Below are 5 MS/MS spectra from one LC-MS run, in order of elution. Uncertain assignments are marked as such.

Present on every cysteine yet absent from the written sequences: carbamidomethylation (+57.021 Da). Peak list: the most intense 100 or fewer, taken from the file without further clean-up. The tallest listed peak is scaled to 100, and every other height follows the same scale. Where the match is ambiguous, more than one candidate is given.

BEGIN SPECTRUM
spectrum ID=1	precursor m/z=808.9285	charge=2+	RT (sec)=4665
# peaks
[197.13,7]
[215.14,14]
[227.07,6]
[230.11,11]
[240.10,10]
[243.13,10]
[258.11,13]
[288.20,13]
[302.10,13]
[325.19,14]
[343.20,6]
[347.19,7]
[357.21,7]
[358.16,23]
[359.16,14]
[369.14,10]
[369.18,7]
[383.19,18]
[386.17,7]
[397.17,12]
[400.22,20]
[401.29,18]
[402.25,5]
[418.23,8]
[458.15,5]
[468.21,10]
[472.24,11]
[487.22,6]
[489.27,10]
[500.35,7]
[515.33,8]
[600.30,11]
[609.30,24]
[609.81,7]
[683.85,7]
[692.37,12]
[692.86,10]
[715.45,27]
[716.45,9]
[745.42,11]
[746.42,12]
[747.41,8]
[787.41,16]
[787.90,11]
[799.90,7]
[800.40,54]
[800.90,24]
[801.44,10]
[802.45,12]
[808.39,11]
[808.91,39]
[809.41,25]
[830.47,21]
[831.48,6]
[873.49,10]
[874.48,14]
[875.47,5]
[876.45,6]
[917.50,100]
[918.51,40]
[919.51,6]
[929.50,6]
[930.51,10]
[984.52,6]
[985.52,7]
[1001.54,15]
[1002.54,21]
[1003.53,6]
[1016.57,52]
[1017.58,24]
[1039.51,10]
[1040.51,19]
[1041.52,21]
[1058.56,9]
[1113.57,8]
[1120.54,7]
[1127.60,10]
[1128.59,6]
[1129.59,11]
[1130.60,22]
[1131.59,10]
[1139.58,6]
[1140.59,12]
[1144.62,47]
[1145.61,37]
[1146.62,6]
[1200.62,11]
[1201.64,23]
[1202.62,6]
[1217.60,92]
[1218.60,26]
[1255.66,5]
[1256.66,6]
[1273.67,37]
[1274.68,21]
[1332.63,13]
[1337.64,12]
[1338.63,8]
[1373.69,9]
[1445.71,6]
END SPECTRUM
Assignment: LTQEQVSDSQVLIR via the M+1 peak
Conf.: 90%
Calculated monoisotopic mass: 1614.8577 Da
Bond coverage: 10 of 13
Fragment annotation: b2-H2O (197.13); b2 (215.14); y2 (288.20); b3-H2O (325.19); b3 (343.20); int. QEQ (386.17); y3 (401.29); b4 (472.24); y4 (500.35); b5 (600.30); y12-H2O^2 (692.37); y12-H2O^2 iso1 (692.86); y6 (715.45); y6 iso1 (716.45); y7 (830.47); y7 iso1 (831.48); y8 (917.50); y8 iso1 (918.51); y8 iso2 (919.51); y9 (1016.57); y9 iso1 (1017.58); y10-NH3 (1127.60); y10 (1144.62); y11-H2O (1255.66); y11-H2O iso1 (1256.66); y11 (1273.67); y11 iso1 (1274.68)

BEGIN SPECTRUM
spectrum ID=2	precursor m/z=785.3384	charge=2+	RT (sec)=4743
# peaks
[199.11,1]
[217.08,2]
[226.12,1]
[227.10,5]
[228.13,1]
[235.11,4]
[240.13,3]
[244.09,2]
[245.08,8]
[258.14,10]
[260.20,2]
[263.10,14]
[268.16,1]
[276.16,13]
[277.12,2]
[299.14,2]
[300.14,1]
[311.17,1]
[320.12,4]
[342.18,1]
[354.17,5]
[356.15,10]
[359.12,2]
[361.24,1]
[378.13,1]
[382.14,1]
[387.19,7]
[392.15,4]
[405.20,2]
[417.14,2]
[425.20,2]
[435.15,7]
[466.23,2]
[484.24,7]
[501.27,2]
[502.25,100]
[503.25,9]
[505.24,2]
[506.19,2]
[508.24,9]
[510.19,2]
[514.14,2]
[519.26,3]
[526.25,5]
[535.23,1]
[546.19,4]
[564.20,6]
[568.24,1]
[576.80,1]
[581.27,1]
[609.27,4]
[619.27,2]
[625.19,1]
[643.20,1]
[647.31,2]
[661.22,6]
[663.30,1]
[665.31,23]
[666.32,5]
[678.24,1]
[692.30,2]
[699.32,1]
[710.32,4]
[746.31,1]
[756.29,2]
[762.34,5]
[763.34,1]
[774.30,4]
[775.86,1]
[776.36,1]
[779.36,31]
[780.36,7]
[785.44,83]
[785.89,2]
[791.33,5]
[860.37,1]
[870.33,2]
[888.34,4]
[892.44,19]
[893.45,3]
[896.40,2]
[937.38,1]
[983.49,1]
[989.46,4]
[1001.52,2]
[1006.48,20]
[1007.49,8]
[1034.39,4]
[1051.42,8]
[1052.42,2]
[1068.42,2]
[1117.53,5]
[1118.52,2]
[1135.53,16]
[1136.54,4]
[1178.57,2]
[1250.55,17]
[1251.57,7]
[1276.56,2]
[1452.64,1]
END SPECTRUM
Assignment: GDFDENLNYPEQ[Deamidated]K
Conf.: 99%
Calculated monoisotopic mass: 1568.6631 Da
Bond coverage: 10 of 12
Fragment annotation: int. PE-CO (199.11); int. DE-CO (217.08); int. PE (227.10); int. NL (228.13); int. DF-CO (235.11); int. EN (244.09); int. DE (245.08); y2-H2O (258.14); int. DF (263.10); y2 (276.16); b3 (320.12); int. NLN (342.18); int. PEQ[Deamidated] (356.15); int. DEN (359.12); int. DFD (378.13); y3-H2O (387.19); int. FDE (392.15); y3 (405.20); b4-H2O (417.14); b4 (435.15); y4-H2O (484.24); y4 (502.25); y4 iso1 (503.25); int. NLNY (505.24); int. FDEN (506.19); b5-H2O (546.19); b5 (564.20); y5-H2O (647.31); b6-NH3 (661.22); y5 (665.31); y5 iso1 (666.32); b6 (678.24); y11^2 (699.32); y6-NH3 (762.34); y6-NH3 iso1 (763.34); b7-NH3 (774.30); y6 (779.36); y6 iso1 (780.36); b7 (791.33); b8-NH3 (888.34); y7 (892.44); y7 iso1 (893.45); y8-NH3 (989.46); y8 (1006.48); y8 iso1 (1007.49); b9 (1068.42); y9 (1135.53); y9 iso1 (1136.54); y10 (1250.55)

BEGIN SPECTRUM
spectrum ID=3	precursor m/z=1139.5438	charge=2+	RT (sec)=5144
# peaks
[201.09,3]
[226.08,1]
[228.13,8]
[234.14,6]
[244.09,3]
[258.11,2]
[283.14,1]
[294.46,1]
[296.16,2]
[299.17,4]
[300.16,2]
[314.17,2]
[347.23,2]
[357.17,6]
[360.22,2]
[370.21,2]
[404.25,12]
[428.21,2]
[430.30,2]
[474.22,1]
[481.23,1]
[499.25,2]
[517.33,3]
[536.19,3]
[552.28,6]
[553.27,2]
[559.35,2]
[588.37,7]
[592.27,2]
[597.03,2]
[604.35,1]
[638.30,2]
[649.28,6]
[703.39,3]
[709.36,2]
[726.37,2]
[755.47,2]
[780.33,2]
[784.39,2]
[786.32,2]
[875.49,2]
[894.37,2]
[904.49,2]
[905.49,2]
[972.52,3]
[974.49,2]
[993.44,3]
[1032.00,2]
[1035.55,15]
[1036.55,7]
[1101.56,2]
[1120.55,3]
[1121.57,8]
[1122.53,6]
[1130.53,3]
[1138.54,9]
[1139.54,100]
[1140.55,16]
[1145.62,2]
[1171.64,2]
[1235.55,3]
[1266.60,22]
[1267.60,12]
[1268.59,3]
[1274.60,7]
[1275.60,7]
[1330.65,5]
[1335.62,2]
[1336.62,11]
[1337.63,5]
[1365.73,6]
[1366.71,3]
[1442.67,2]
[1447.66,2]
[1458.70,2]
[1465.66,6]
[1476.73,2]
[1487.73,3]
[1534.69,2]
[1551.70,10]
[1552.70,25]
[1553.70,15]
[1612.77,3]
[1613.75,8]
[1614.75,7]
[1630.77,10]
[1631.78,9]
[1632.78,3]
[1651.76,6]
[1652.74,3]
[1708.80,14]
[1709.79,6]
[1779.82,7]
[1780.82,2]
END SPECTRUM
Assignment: EALGQAGVSETDNSSQ[Deamidated]DALGLSK
Conf.: 50%
Other candidates: EALGQAGVSETDN[Deamidated]SSQDALGLSK, probability 45%
The site of the modification is ambiguous.
Fragment annotation for the first candidate: b2 (201.09); int. AGV (228.13); y2 (234.14); b3-H2O (296.16); int. DAL (300.16); b3 (314.17); y3 (347.23); int. DALG (357.17); int. ALGQ (370.21); y4 (404.25); b5-H2O (481.23); b5 (499.25); y5 (517.33); b6-H2O (552.28); y6 (588.37); y7 (703.39); b8 (726.37); y11 (1120.55); prec-H2O^2 (1130.53); prec^2 (1139.54); y13 (1336.62); y13 iso1 (1337.63); y14-H2O (1447.66); y14 (1465.66); y15-H2O (1534.69); y15 (1552.70); y15 iso1 (1553.70); y16 (1651.76); y17 (1708.80); y17 iso1 (1709.79); y18 (1779.82); y18 iso1 (1780.82)

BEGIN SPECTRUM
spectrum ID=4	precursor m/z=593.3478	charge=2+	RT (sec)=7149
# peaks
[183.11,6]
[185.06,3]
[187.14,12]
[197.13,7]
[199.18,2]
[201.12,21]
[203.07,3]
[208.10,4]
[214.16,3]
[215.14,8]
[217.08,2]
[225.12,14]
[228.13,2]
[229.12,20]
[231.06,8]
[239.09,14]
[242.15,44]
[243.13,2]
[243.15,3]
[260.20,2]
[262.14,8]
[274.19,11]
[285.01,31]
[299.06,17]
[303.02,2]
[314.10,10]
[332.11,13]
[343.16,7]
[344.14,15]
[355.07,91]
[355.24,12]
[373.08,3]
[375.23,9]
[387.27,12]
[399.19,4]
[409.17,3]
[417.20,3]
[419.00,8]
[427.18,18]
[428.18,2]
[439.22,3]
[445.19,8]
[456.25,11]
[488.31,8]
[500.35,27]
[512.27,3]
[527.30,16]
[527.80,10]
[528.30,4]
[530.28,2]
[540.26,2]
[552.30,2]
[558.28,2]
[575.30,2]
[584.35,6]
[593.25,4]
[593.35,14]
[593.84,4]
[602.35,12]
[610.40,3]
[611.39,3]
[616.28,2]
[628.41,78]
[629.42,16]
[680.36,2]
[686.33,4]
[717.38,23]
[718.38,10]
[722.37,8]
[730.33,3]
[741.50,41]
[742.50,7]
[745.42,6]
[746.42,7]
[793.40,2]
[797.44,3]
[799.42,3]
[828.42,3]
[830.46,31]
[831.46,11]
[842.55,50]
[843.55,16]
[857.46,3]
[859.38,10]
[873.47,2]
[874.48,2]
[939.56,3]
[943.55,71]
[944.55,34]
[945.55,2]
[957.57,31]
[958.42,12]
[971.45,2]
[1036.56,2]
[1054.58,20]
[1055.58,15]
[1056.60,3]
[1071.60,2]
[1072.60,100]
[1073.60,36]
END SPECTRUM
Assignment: LN[Deamidated]DTIQLLVR
Conf.: 99%
Calculated monoisotopic mass: 1184.6765 Da
Bond coverage: 8 of 9
Fragment annotation: int. TI-CO (187.14); int. TI-H2O (197.13); a2 (201.12); int. N[Deamidated]D-CO (203.07); int. IQ-CO (214.16); int. TI (215.14); int. DT (217.08); b2 (229.12); int. N[Deamidated]D (231.06); int. IQ (242.15); int. IQ iso1 (243.15); y2 (274.19); int. N[Deamidated]DT-H2O (314.10); int. N[Deamidated]DT (332.11); b3 (344.14); int. IQL (355.24); y3 (387.27); a4 (417.20); b4-H2O (427.18); b4 (445.19); y4 (500.35); a5 (530.28); b5 (558.28); y5-NH3 (611.39); y5 (628.41); y5 iso1 (629.42); b6 (686.33); y6 (741.50); y6 iso1 (742.50); b7 (799.42); y7 (842.55); y7 iso1 (843.55); y8-H2O (939.56); y8 (957.57); y9 (1072.60); y9 iso1 (1073.60)

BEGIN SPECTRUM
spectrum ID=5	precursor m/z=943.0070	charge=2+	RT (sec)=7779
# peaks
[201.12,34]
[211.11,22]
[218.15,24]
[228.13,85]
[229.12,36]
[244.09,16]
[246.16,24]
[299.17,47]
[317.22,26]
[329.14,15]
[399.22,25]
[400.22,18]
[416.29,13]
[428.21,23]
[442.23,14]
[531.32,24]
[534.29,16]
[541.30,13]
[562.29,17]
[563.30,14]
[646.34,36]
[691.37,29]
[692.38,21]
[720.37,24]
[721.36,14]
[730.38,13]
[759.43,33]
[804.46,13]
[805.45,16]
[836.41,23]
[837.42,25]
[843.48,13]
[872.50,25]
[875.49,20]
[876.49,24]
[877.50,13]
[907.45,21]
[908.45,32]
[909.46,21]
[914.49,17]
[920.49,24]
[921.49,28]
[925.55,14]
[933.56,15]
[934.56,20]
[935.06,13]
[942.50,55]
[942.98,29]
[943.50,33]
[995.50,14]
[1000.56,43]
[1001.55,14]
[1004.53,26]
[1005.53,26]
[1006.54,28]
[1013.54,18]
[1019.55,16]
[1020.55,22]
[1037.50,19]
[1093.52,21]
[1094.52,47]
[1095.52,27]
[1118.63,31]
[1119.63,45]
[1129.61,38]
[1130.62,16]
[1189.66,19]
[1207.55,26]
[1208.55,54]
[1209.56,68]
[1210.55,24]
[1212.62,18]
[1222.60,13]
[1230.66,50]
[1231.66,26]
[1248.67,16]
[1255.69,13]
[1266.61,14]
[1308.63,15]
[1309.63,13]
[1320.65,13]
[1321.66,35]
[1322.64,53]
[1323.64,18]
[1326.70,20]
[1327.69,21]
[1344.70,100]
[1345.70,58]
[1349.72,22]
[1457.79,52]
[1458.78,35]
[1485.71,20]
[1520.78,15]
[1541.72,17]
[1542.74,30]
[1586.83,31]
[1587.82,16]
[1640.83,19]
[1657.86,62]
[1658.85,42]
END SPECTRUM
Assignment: VQAQ[Deamidated]LNTEQLLDDVVAK
Conf.: 99%
Calculated monoisotopic mass: 1883.9840 Da
Bond coverage: 14 of 16
Fragment annotation: y2-NH3 (201.12); b2-NH3 (211.11); y2 (218.15); b2 (228.13); b3 (299.17); y3 (317.22); int. QAQ[Deamidated] (329.14); y4 (416.29); b4 (428.21); int. QAQ[Deamidated]L (442.23); y5 (531.32); b5 (541.30); y6 (646.34); y7 (759.43); y8 (872.50); y9 (1000.56); y10 (1129.61); y10 iso1 (1130.62); y11 (1230.66); y11 iso1 (1231.66); y12-H2O (1326.70); y12-NH3 (1327.69); y12 (1344.70); y12 iso1 (1345.70); y13 (1457.79); y13 iso1 (1458.78); y14 (1586.83); y15-NH3 (1640.83); y15 (1657.86)

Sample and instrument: The sample was prepared from Homo sapiens. Proteolysis was carried out with trypsin. MS2 fragmentation method: HCD.